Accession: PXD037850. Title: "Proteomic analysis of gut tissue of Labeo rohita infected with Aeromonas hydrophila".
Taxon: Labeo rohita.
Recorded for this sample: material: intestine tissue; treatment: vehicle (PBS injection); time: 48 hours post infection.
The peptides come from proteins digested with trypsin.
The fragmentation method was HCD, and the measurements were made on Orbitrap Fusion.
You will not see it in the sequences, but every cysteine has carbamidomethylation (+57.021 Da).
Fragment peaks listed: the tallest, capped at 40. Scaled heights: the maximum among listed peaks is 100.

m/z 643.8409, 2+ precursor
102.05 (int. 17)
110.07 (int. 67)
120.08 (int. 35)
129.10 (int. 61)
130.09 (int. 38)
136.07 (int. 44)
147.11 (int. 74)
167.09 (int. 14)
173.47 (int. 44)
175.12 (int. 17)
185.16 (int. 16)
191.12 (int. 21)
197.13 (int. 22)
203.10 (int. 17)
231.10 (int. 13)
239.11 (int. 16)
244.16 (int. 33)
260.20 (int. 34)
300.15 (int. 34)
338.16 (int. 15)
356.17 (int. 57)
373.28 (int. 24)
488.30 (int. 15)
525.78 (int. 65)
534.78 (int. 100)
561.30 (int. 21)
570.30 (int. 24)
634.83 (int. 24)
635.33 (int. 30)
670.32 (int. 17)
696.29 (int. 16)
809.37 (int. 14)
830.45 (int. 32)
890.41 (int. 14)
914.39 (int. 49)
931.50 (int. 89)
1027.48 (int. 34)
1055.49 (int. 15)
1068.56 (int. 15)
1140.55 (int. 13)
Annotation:
| m/z | ion |
|---|---|
| 147.11 | y1 |
| 260.20 | y2 |
| 373.28 | y3 |
| 488.30 | y4 |
| 830.45 | y7 |
| 931.50 | y8 |
| 1068.56 | y9 |
| 534.78 | y9^2 |
| 570.30 | y10^2 |
| 356.17 | b3 |
| 670.32 | b6 |
| 914.39 | b8 |
| 1027.48 | b9 |
| 1140.55 | b10 |
| 129.10 | y1-H2O |
| 130.09 | y1-NH3 |
| 525.78 | y9-H2O^2 |
| 561.30 | y10-H2O^2 |
| 338.16 | b3-H2O |
| 191.12 | a2 |
| 634.83 | precursor-H2O^2 |
| 635.33 | precursor-NH3^2 |
| 239.11 | internal HT |
| 102.05 | imm(E) |
| 110.07 | imm(H) |
| 120.08 | imm(F) |
Potential peptides:
1. FAHTNVEDLLK (prob. 0.99)
Modifications: none
Calculated mass: 1285.6667 Da
Mass error: +0.5 ppm
Explained intensity: 76%
Bonds covered: 9 of 10
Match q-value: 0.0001
Precursor neutral mass: 1285.667 Da